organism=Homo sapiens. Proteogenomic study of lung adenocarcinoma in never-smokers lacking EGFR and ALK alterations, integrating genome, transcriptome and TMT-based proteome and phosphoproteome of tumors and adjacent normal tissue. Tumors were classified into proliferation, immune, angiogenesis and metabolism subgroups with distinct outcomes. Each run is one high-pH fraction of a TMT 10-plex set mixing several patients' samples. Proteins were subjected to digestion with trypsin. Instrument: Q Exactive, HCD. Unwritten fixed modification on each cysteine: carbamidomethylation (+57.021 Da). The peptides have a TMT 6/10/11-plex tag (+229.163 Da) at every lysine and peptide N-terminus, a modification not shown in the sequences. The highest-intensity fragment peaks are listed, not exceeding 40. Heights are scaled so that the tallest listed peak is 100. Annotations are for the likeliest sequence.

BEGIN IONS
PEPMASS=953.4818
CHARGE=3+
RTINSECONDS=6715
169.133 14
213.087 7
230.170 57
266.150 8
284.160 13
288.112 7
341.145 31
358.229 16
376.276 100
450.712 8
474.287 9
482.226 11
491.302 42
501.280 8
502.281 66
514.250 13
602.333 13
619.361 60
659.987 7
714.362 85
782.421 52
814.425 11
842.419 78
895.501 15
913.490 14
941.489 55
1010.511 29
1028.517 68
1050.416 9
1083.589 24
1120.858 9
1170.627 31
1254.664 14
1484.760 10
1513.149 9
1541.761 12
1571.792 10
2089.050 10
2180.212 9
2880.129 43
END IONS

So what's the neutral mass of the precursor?
2857.424 Da, i.e. (m/z − 1.00728) × 3.

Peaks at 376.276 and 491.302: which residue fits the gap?
That is a gap of 115.026, so it matches aspartate (D) (residue mass 115.027).

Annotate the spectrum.
376.276 y1 +K
491.302 y2 +D
619.361 y3 +Q
782.421 y4 +Y
895.501 y5 +L
1083.589 y7 +TS
1170.627 y8 +S
358.229 b1 +Q
502.281 b3 +GS
714.362 b5 +PD
842.419 b6 +Q
941.489 b7 +V
1028.517 b8 +S
602.333 y3-NH3
1010.511 b8-H2O
474.287 a3
814.425 a6
913.490 a7
213.087 internal PD
266.150 internal VSP-H2O
284.160 internal VSP
341.145 internal PDQ
230.170 intact tag

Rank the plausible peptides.
QGSPDQVSPVSEM[Oxidation]TSTSLYQDK, probability 90%

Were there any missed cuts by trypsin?
There are none.

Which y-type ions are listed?
y1, y2, y3, y4, y5, y7 and y8.

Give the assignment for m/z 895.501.
m/z 895.501 is labelled y5, which refers to the last 5 residues (LYQDK), charge 1+.

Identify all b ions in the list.
b1, b3, b5, b6, b7 and b8.